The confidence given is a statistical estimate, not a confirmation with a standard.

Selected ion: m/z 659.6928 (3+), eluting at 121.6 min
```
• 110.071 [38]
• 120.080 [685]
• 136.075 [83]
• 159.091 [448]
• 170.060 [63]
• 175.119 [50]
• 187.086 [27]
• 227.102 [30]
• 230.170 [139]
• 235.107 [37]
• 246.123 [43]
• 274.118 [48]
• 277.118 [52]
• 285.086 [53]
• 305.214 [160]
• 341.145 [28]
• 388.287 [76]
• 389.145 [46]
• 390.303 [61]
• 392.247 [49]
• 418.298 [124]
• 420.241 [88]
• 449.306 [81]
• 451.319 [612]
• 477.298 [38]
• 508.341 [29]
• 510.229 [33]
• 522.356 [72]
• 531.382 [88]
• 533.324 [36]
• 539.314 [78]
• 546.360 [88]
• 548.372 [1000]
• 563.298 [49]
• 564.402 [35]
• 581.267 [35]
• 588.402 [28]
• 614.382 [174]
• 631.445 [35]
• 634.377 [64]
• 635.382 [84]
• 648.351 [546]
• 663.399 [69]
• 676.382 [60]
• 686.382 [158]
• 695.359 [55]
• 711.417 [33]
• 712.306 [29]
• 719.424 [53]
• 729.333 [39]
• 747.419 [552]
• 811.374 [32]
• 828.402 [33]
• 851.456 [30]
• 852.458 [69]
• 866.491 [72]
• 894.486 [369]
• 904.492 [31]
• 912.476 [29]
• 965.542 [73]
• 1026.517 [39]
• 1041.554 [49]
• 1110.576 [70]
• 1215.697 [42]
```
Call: (tmtpro)-DLDVFFSWDPK(tmtpro)
Match confidence: 99%
Mods: a TMTpro tag on the N-terminus and a TMTpro tag on K11 | Calculated mass: 1976.0541 Da | Explained intensity: 66% | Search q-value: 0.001 | From protein: N-alpha-acetyltransferase 25, NatB auxiliary subunit (Naa25, Q8BWZ3) | Protein positions: 657-667 | Order not fixed by the main ion series: S7-W8
Peak annotations:
imm F	120.080
imm W	159.091
int(FS)	235.107
int(SW-CO)	246.123
int(SW)	274.118
tag ion	305.214
int(SWD)	389.145
a1+	392.247
b1+	420.241
y1+	451.319
b2+	533.324
y2+	548.372
b3+	648.351
y3+	663.399
a4+	719.424
b4+	747.419
a5+	866.491
b5+	894.486
b6+	1041.554
b7-H2O+	1110.576

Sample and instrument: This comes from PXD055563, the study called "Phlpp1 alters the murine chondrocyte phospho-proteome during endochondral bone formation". Organism of origin: Mus musculus. Experimental condition: material: chondrocytes; extract: total protein (unenriched); fraction: 11. Enzymatic digestion was performed using trypsin. Instrument of acquisition: Orbitrap Fusion Lumos.